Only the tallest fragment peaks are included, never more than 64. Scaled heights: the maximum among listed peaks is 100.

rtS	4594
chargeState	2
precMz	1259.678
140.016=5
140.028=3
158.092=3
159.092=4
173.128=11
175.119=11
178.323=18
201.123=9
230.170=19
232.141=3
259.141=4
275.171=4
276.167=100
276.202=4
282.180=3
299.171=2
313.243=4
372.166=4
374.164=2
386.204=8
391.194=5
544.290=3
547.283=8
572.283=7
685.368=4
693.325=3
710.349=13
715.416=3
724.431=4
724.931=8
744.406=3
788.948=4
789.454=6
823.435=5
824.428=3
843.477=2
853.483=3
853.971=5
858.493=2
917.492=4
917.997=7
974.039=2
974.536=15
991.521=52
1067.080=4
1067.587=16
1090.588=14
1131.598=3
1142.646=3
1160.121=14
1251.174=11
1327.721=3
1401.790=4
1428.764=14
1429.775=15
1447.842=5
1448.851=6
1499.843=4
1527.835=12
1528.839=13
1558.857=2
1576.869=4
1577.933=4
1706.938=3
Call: SLGQWLQEEK[TMT6plex]VPAIYGVDTR (0.99)
PTMs: a TMT 6/10/11-plex tag on K10
Explained intensity: 75%
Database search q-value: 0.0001
Protein match: Carbamoyl-phosphate synthase [ammonia], mitochondrial (CPS1, P31327)
Protein's organism: Homo sapiens
What each peak is:
y1	175.119
y2	276.167
y3	391.194
y5	547.283
y6	710.349
y7	823.435
y9	991.521
y10	1090.588
y11	1447.842
y11++	724.431
y12++	788.948
y14++	917.492
y15++	974.039
y16++	1067.080
b2	201.123
b4	386.204
b5	572.283
b6	685.368
b10	1428.764
b11	1527.835
y1-NH3	158.092
y2-NH3	259.141
y3-NH3	374.164
y6-NH3	693.325
y11-H2O++	715.416
a2	173.128
a5	544.290
a11	1499.843
precursor-NH3++	1251.174
PAI internal	282.180
LGQ internal	299.171
GQW internal	372.166
QEEK[TMT6plex] internal	744.406
immonium W	159.092
cleaved tag	230.170
y12++ isotope	789.454
y14++ isotope	917.997
b10 isotope	1429.775
y11 isotope	1448.851
b11 isotope	1528.839

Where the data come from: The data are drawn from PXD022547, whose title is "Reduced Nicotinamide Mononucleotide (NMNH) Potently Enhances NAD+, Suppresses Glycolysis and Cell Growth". The analysed material came from Homo sapiens. Sample conditions: material: cultured cells. The protein sample was treated with trypsin for digestion. Precursors were fragmented using HCD; instrument: Orbitrap Fusion Lumos.